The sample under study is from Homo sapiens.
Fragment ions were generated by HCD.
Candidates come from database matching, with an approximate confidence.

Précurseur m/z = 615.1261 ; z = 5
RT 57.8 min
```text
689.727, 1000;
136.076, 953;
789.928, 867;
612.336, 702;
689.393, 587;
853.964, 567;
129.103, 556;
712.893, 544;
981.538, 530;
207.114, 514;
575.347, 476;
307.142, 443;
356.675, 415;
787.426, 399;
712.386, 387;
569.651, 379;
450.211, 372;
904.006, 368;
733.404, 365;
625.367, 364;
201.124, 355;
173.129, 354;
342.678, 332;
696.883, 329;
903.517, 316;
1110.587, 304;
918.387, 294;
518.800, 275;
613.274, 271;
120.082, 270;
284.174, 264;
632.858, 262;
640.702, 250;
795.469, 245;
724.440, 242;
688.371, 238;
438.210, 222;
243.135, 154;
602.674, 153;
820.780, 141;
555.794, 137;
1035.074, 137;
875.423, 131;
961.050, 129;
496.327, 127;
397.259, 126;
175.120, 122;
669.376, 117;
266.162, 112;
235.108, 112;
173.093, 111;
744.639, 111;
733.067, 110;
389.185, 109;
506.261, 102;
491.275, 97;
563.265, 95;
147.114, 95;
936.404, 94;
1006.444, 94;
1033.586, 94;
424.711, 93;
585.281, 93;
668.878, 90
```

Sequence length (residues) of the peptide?
24 residues in total.

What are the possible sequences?
PSQHYVYMFLVKWQDLSEKVVYRR 99%

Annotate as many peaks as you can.
120.082 immonium F | 136.076 immonium Y | 173.129 int. LS-CO | 175.120 y1 | 201.124 int. LS | 307.142 b5++ | 356.675 b6++ | 438.210 b7++ | 450.211 b4 | 518.800 y8++ | 563.265 int. HYVY | 569.651 y13+++ | 575.347 y9++ | 585.281 a5 | 602.674 y14+++ | 613.274 b5 | 632.858 y10++ | 688.371 y11-NH3++ | 689.393 y16+++ | 689.727 y16+++ 13C | 696.883 y11++ | 733.067 y17+++ | 787.426 y18+++ | 789.928 y12++ | 853.964 y13++ | 903.517 y14++ | 1006.444 b8 | 1033.586 y16++

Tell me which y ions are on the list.
y1, y8, y9, y10, y11, y12, y13, y14, y16, y17 and y18.

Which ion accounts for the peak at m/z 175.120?
Ion y1 is the peak at m/z 175.120: the last residue (R), charge 1+.

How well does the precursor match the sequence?
Calculation gives m/z 615.1243, hence an error of +2.9 ppm.